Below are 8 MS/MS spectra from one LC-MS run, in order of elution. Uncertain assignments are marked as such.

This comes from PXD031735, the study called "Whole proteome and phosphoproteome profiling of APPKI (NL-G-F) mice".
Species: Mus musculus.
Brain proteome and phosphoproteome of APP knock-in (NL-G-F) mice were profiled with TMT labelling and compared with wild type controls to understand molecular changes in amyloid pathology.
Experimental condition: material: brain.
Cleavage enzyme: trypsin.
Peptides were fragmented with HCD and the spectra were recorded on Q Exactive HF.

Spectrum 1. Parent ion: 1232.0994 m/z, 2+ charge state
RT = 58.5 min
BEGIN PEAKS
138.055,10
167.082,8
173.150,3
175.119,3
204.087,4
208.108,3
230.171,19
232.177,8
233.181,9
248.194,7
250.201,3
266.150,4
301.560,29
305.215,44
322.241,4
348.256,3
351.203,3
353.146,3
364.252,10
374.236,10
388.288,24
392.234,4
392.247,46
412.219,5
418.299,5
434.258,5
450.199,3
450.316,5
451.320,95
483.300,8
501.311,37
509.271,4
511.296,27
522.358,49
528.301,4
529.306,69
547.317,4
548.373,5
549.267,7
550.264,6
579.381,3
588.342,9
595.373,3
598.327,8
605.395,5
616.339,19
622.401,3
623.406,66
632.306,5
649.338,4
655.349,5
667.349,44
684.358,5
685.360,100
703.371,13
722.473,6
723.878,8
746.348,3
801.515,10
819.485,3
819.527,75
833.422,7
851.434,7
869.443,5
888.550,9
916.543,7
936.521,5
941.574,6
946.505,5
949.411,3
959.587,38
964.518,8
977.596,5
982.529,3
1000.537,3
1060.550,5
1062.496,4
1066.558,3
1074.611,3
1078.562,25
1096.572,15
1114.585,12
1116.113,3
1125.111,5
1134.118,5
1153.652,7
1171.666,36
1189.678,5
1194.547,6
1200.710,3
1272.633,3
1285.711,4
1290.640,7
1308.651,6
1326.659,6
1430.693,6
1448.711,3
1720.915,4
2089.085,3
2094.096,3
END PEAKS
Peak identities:
- 451.320: y1
- 522.358: y2
- 623.406: y3
- 722.473: y4
- 819.527: y5
- 392.247: b1
- 529.306: b2
- 616.339: b3
- 703.371: b4
- 1194.547: b8
- 605.395: y3-H2O
- 801.515: y5-H2O
- 888.550: y6-H3PO4
- 959.587: y7-H3PO4
- 1074.611: y8-H3PO4
- 1171.666: y9-H3PO4
- 1285.711: y10-H3PO4
- 511.296: b2-H2O
- 598.327: b3-H2O
- 685.360: b4-H2O
- 869.443: b6-H3PO4
- 949.411: b6-H2O
- 982.529: b7-H3PO4
- 1062.496: b7-H2O
- 1096.572: b8-H3PO4
- 1308.651: b10-H3PO4
- 364.252: a1
- 501.311: a2
- 588.342: a3
- 305.215: tag ion
Potential peptides:
#1 (+304.21)-SHSSPS(+79.97)LNPDAS(+79.97)PVTAK(+304.21) | fairly confident
#2 (+304.21)-SHSS(+79.97)PSLNPDAS(+79.97)PVTAK(+304.21) | doubtful
Modified residues: a TMTpro tag on the N-terminus, phosphorylation on S6, phosphorylation on S12 and a TMTpro tag on K17 | Formula: C87[13C]14H167N23[15N]4O39P2 | Monoisotopic mass: 2462.1741 Da | Precursor mass error: +4.1 ppm | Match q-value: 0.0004 | Taxon: Mus musculus

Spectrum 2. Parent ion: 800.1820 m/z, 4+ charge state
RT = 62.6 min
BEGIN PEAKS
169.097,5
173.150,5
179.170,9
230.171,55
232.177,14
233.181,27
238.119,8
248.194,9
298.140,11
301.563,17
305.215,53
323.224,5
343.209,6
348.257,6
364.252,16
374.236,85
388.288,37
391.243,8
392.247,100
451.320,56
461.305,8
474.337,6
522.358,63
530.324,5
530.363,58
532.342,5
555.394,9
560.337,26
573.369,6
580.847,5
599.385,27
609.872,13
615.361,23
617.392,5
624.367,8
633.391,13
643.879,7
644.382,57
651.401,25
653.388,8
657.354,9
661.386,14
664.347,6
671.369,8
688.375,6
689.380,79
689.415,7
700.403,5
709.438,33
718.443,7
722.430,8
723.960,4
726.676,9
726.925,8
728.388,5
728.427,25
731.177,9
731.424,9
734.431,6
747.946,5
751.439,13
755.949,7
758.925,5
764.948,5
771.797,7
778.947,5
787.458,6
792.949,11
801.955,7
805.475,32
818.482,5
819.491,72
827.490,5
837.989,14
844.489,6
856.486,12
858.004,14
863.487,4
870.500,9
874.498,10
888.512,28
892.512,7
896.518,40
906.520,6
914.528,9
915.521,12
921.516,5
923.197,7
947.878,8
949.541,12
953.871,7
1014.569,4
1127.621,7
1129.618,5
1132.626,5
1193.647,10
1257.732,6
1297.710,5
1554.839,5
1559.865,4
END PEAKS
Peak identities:
- 451.320: y1
- 522.358: y2
- 651.401: y3
- 819.491: y5
- 392.247: b1
- 560.337: b3
- 689.380: b4
- 609.872: b6²⁺
- 633.391: y3-H2O
- 888.512: y6-H3PO4
- 709.438: y8-H3PO4²⁺
- 858.004: y11-H3PO4²⁺
- 671.369: b4-H2O
- 644.382: b7-H3PO4²⁺
- 728.427: b9-H3PO4²⁺
- 792.949: b10-H3PO4²⁺
- 364.252: a1
- 461.305: a2
- 532.342: a3
- 661.386: a4
- 169.097: internal PA
- 298.140: internal PAE
- 530.363: internal PK(+304.21)
- 827.490: internal PAEPK(+304.21)
- 305.215: tag ion
Potential peptides:
#1 (+304.21)-SPAEPK(+304.21)S(+79.97)PAEPK(+304.21)S(+79.97)PAEAK(+304.21) | confident
Modified residues: a TMTpro tag on the N-terminus, a TMTpro tag on K6, phosphorylation on S7, a TMTpro tag on K12, phosphorylation on S13 and a TMTpro tag on K18 | Formula: C111[13C]28H231N25[15N]8O46P2 | Monoisotopic mass: 3196.6928 Da | Precursor mass error: +1.9 ppm | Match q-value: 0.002 | Taxon: Mus musculus

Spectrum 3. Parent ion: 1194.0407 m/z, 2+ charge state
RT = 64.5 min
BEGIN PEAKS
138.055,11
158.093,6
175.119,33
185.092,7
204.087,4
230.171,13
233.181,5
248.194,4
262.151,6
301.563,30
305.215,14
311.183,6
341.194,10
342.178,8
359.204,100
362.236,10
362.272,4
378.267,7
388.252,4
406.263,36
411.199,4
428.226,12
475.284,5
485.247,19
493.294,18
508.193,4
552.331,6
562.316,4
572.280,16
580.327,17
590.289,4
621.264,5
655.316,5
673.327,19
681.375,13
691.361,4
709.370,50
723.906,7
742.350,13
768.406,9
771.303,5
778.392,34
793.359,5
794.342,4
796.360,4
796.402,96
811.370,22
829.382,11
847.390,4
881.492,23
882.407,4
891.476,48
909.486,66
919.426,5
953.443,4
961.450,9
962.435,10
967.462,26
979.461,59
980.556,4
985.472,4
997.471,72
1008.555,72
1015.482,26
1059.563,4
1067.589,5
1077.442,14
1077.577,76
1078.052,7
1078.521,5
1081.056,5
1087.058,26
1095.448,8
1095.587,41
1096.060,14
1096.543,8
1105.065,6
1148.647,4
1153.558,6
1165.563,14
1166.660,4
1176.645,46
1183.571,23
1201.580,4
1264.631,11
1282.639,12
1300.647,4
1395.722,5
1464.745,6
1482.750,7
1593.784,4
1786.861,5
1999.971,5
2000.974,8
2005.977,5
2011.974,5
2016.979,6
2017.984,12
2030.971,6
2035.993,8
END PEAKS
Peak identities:
- 175.119: y1
- 262.151: y2
- 359.204: y3
- 771.303: y7
- 406.263: b1
- 493.294: b2
- 580.327: b3
- 709.370: b4
- 796.402: b5
- 909.486: b6
- 1008.555: b7
- 158.093: y1-NH3
- 341.194: y3-H2O
- 342.178: y3-NH3
- 428.226: y4-H3PO4
- 508.193: y4-H2O
- 485.247: y5-H3PO4
- 572.280: y6-H3PO4
- 673.327: y7-H3PO4
- 847.390: y9-H3PO4
- 1015.482: y11-H3PO4
- 1095.448: y11-H2O
- 475.284: b2-H2O
- 562.316: b3-H2O
- 691.361: b4-H2O
- 778.392: b5-H2O
- 891.476: b6-H2O
- 1077.577: b8-H3PO4
- 1176.645: b9-H3PO4
- 1786.861: b15-H2O
- 378.267: a1
- 552.331: a3
- 681.375: a4
- 768.406: a5
- 881.492: a6
- 980.556: a7
- 185.092: internal PS
- 305.215: tag ion
Potential peptides:
#1 (+304.21)-TSSESIVS(+79.97)VPASSTSGS(+79.97)PSR | leaning
#2 (+304.21)-TSSESIVSVPASS(+79.97)TSGS(+79.97)PSR | doubtful
#3 (+304.21)-TSSESIVSVPAS(+79.97)STSGS(+79.97)PSR | doubtful
Taxon: Mus musculus

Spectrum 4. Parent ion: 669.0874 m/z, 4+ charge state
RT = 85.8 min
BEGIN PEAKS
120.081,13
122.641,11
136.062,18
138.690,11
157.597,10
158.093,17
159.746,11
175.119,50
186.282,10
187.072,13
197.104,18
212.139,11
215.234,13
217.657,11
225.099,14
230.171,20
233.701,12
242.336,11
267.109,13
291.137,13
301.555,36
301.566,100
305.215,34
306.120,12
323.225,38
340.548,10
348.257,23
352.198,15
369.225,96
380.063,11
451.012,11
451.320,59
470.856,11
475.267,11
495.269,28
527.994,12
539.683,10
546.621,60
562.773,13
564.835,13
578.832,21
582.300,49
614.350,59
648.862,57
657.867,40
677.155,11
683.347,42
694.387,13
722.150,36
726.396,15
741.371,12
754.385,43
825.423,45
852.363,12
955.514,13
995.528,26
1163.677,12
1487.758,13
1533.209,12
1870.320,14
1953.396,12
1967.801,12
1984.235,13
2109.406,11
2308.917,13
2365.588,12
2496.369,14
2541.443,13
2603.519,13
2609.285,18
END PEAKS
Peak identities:
- 175.119: y1
- 369.225: y3
- 852.363: y8
- 578.832: b7²⁺
- 614.350: b8²⁺
- 657.867: b9²⁺
- 726.396: b10²⁺
- 546.621: b12³⁺
- 158.093: y1-NH3
- 352.198: y3-NH3
- 495.269: y5-H3PO4
- 582.300: y6-H3PO4
- 683.347: y7-H3PO4
- 754.385: y8-H3PO4
- 825.423: y9-H3PO4
- 995.528: y11-H3PO4
- 648.862: b9-H2O²⁺
- 187.072: internal EG
- 197.104: internal SH-CO
- 225.099: internal SH
- 267.109: internal HE
- 305.215: tag ion
Potential peptides:
#1 (+304.21)-YRPLHNAASHEGLAATSGS(+79.97)PPR | confident
Modified residues: a TMTpro tag on the N-terminus and phosphorylation on S19 | Formula: C106[13C]7H179N34[15N]2O37P | Monoisotopic mass: 2672.3145 Da | Precursor mass error: +2.2 ppm | Taxon: Mus musculus

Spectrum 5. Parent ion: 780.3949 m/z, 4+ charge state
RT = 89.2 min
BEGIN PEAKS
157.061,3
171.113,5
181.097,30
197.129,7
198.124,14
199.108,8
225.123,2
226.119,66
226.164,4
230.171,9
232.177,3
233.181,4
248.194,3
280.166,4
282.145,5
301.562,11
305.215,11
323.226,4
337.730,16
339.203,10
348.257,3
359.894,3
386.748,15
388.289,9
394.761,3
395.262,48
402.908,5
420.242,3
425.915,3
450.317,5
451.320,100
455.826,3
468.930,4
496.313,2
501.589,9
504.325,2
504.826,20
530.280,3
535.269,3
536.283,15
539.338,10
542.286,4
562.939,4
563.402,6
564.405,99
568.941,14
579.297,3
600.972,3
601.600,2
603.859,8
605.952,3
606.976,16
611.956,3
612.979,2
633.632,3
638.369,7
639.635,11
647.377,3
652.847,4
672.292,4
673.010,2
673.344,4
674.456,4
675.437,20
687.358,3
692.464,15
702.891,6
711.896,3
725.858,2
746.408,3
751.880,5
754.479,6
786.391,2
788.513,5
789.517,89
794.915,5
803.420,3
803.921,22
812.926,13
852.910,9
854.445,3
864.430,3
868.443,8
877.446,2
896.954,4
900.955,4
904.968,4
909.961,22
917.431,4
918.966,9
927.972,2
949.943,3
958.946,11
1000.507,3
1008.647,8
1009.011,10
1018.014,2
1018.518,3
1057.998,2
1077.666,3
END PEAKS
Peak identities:
- 451.320: y1
- 226.164: y1²⁺
- 564.405: y2
- 692.464: y3
- 789.517: y4
- 395.262: y4²⁺
- 864.430: y12²⁺
- 1008.647: b3
- 504.826: b3²⁺
- 652.847: b5²⁺
- 674.456: y3-H2O
- 675.437: y3-NH3
- 386.748: y4-NH3²⁺
- 496.313: b3-NH3²⁺
- 1077.666: b4-H3PO4
- 539.338: b4-H3PO4²⁺
- 603.859: b5-H3PO4²⁺
- 647.377: b6-H3PO4²⁺
- 687.358: b6-H2O²⁺
- 711.896: b7-H3PO4²⁺
- 751.880: b7-H2O²⁺
- 812.926: b9-H3PO4²⁺
- 852.910: b9-H2O²⁺
- 877.446: b10-H3PO4²⁺
- 917.431: b10-H2O²⁺
- 171.113: internal PT-CO
- 181.097: internal PT-H2O
- 197.129: internal VP
- 198.124: internal PQ-CO
- 199.108: internal PT
- 226.119: internal PQ
- 339.203: internal PQL
- 305.215: tag ion
Potential peptides:
#1 (+304.21)-K(+304.21)RDS(+79.97)ESESDET(+79.97)PTVPQLK(+304.21) | tentative
#2 (+304.21)-K(+304.21)RDS(+79.97)ES(+79.97)ESDETPTVPQLK(+304.21) | doubtful
#3 (+304.21)-K(+304.21)RDS(+79.97)ESESDETPT(+79.97)VPQLK(+304.21) | doubtful
#4 (+304.21)-K(+304.21)RDS(+79.97)ESES(+79.97)DETPTVPQLK(+304.21) | doubtful
Taxon: Mus musculus

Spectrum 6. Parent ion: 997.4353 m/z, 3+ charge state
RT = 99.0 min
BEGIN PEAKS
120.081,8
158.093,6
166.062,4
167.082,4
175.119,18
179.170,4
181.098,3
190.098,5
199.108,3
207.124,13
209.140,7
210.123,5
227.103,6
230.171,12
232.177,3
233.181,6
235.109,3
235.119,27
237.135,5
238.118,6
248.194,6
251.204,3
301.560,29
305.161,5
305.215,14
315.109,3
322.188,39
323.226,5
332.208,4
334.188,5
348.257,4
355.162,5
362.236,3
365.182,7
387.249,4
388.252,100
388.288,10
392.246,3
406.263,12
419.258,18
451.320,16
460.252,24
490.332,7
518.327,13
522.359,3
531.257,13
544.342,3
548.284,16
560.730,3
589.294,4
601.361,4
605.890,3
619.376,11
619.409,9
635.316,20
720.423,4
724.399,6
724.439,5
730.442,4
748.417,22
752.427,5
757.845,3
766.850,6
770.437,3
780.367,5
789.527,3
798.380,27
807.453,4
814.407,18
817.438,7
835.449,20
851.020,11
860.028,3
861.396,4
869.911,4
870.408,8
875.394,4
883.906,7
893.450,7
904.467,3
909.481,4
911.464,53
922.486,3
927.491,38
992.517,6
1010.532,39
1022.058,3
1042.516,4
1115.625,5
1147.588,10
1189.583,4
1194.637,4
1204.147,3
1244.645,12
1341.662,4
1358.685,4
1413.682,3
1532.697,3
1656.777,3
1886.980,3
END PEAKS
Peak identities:
- 175.119: y1
- 322.188: y2
- 548.284: y4
- 635.316: y5
- 798.380: y6
- 911.464: y7
- 1010.532: y8
- 1147.588: y9
- 1244.645: y10
- 1358.685: y11
- 419.258: b1
- 518.327: b2
- 619.376: b3
- 748.417: b4
- 835.449: b5
- 922.486: b6
- 158.093: y1-NH3
- 305.161: y2-NH3
- 531.257: y4-NH3
- 780.367: y6-H2O
- 893.450: y7-H2O
- 992.517: y8-H2O
- 1341.662: y11-NH3
- 1656.777: y15-H3PO4
- 601.361: b3-H2O
- 817.438: b5-H2O
- 904.467: b6-H2O
- 490.332: a2
- 720.423: a4
- 807.453: a5
- 199.108: internal PE-CO
- 207.124: internal PH-CO
- 209.140: internal HV-CO
- 227.103: internal PE
- 235.119: internal PH
- 237.135: internal HV
- 334.188: internal PHV
- 120.081: imm F
- 305.215: tag ion
Potential peptides:
#1 (+304.21)-NVTESSS(+79.97)FS(+79.97)GGDNPHVLYSPEFR | fairly confident
#2 (+304.21)-NVTESS(+79.97)SFS(+79.97)GGDNPHVLYSPEFR | doubtful
Modified residues: a TMTpro tag on the N-terminus, phosphorylation on S7 and phosphorylation on S9 | Formula: C118[13C]7H187N31[15N]2O48P2 | Monoisotopic mass: 2989.2857 Da | Precursor mass error: -0.5 ppm | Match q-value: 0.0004 | Taxon: Mus musculus

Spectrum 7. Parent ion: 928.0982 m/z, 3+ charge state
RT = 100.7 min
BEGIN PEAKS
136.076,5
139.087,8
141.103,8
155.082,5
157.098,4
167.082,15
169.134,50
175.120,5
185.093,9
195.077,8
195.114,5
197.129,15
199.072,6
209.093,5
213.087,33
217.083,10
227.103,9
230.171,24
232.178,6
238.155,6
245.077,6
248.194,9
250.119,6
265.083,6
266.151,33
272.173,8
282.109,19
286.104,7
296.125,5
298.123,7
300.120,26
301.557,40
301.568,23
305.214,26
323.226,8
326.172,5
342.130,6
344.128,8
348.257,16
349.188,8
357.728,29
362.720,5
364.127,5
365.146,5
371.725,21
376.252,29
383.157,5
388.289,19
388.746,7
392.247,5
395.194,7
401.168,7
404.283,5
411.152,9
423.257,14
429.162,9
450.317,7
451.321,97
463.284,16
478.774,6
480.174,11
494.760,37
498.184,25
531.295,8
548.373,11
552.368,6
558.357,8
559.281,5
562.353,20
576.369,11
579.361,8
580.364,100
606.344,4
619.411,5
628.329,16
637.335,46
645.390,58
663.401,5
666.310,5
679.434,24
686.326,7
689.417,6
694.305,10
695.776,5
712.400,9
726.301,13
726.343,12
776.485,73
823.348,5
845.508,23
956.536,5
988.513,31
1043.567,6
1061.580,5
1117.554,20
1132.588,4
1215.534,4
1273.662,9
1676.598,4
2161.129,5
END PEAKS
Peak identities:
- 451.321: y1
- 580.364: y2
- 679.434: y3
- 776.485: y4
- 388.746: y4²⁺
- 686.326: y9²⁺
- 376.252: b1
- 463.284: b2
- 576.369: b3
- 1215.534: b8
- 562.353: y2-H2O
- 845.508: y5-H3PO4
- 423.257: y5-H3PO4²⁺
- 1061.580: y7-H3PO4
- 531.295: y7-H3PO4²⁺
- 1273.662: y9-H3PO4
- 637.335: y9-H3PO4²⁺
- 558.357: b3-H2O
- 645.390: b4-H3PO4
- 988.513: b7-H3PO4
- 1117.554: b8-H3PO4
- 348.257: a1
- 548.373: a3
- 169.134: internal PV-CO
- 185.093: internal PD-CO
- 197.129: internal PV
- 199.072: internal SE-H2O
- 209.093: internal EP-H2O
- 213.087: internal PD
- 217.083: internal SE
- 227.103: internal EP
- 245.077: internal DE
- 282.109: internal PDS-H2O
- 300.120: internal PDS
- 326.172: internal EPV
- 342.130: internal DEP
- 344.128: internal PMD
- 364.127: internal S(+79.97)PV
- 429.162: internal PDSE
- 305.214: tag ion
Potential peptides:
#1 (+304.21)-ASLS(+79.97)PMDEPVPDSES(+79.97)PVEK(+304.21) | confident
Modified residues: a TMTpro tag on the N-terminus, phosphorylation on S4, phosphorylation on S15 and a TMTpro tag on K19 | Formula: C101[13C]14H188N22[15N]4O46P2S | Monoisotopic mass: 2781.2718 Da | Precursor mass error: +0.3 ppm | Taxon: Mus musculus

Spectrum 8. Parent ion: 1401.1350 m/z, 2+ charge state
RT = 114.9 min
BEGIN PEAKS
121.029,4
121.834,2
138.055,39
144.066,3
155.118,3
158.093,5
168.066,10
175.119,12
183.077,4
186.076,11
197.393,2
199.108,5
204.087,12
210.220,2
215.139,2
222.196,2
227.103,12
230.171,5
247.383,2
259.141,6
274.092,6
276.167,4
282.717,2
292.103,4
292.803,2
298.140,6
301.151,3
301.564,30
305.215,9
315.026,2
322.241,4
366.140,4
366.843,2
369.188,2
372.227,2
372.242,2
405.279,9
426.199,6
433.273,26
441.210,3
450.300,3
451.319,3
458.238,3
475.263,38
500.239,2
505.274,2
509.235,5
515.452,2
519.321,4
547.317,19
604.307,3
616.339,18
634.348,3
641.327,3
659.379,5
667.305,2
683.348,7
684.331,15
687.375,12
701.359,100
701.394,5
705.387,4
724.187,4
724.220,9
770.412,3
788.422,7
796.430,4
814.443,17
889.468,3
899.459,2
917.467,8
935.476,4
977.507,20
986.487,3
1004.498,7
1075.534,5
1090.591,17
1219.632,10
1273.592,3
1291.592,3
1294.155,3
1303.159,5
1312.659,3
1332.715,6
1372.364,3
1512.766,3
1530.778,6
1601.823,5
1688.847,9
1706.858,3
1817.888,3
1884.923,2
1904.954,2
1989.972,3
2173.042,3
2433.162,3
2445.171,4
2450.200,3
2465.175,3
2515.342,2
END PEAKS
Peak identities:
- 175.119: y1
- 276.167: y2
- 475.263: y4
- 604.307: y5
- 701.359: y6
- 814.443: y7
- 977.507: y8
- 1090.591: y9
- 1219.632: y10
- 1332.715: y11
- 433.273: b1
- 547.317: b2
- 634.348: b3
- 705.387: b4
- 158.093: y1-NH3
- 259.141: y2-NH3
- 458.238: y4-NH3
- 683.348: y6-H2O
- 684.331: y6-NH3
- 796.430: y7-H2O
- 1530.778: y13-H3PO4
- 1601.823: y14-H3PO4
- 1688.847: y15-H3PO4
- 1817.888: y16-H3PO4
- 616.339: b3-H2O
- 687.375: b4-H2O
- 788.422: b5-H3PO4
- 917.467: b6-H3PO4
- 1004.498: b7-H3PO4
- 1075.534: b8-H3PO4
- 405.279: a1
- 519.321: a2
- 199.108: internal PE-CO
- 227.103: internal PE
- 298.140: internal PEA
- 301.151: internal AQT
- 426.199: internal PEAQ
- 305.215: tag ion
Potential peptides:
#1 (+304.21)-QNSAT(+79.97)ESAES(+79.97)IEIYIPEAQTR | leaning
#2 (+304.21)-QNSATES(+79.97)AES(+79.97)IEIYIPEAQTR | doubtful
#3 (+304.21)-QNS(+79.97)ATESAES(+79.97)IEIYIPEAQTR | doubtful
Taxon: Mus musculus